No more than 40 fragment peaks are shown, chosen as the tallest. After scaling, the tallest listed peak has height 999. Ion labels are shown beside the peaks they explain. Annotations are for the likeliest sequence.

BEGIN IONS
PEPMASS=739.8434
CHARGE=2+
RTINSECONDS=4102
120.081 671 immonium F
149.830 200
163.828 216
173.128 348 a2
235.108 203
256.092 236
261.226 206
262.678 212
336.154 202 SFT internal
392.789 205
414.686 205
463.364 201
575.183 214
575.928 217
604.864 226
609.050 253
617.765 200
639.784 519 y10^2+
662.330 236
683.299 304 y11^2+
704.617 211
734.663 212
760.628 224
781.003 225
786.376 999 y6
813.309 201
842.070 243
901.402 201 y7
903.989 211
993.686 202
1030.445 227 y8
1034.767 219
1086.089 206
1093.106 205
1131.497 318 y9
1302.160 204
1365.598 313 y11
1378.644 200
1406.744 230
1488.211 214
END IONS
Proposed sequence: ISFTEDPEEHFK
Confidence: 99%
Modified residues: none | Elemental formula: C67H95N15O23 | Calculated monoisotopic mass: 1477.6725 Da | Share of listed intensity explained: 39% | Bond coverage: 6 of 11 | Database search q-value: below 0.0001 | Protein: Clathrin heavy chain (CHLRE_02g101400v5, A0A2K3E2B8) | Protein positions: 730-741 | Protein's organism: Chlamydomonas reinhardtii | Stretches of unproven order: P7-K12

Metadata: Taxon: Chlamydomonas reinhardtii. Sample conditions: material: soluble secretome of mating gametes; extract: SDS-PAGE gel slice, tryptic digest. The digesting enzyme was trypsin. Run on Orbitrap Fusion.